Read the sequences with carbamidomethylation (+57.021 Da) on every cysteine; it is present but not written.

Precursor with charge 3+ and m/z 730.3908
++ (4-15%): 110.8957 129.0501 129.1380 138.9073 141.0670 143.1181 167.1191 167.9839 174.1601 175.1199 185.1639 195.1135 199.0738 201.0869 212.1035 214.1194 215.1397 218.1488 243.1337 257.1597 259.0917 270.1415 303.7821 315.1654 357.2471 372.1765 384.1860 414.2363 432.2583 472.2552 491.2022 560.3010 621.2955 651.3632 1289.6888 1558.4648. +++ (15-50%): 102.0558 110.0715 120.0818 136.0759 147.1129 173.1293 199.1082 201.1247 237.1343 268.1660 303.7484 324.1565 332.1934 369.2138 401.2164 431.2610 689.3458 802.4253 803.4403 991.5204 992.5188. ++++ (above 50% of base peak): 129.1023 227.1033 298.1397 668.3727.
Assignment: KGSQPVAPPEPEAVIEEVNAK (prob. 0.90)
Bonds covered: 10 of 20 | Protein's organism: Drosophila melanogaster | Order not fixed by the main ion series: K1-Q4, P5-A7, P8-E10, P11-V14
Peak assignments:
668.3727 b7
129.1023 y1-H2O
298.1397 int(PEA)
147.1129 y1
992.5188 b10 isotope
991.5204 b10
324.1565 int(PPE)
802.4253 y7
332.1934 y3
689.3458 y6
102.0558 E immonium
401.2164 b4
201.1247 y2-NH3
268.1660 int(PVA)
431.2610 y4
218.1488 y2
315.1654 y3-NH3
560.3010 y5
372.1765 int(IEE)
384.1860 b4-NH3
414.2363 y4-NH3

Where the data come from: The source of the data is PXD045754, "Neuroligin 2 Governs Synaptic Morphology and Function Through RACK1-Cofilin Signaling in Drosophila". The sample was prepared from Drosophila melanogaster. Conditions of this sample: extract: affinity pull-down. The digesting enzyme was trypsin. Mass spectrometer Q Exactive, fragmentation HCD.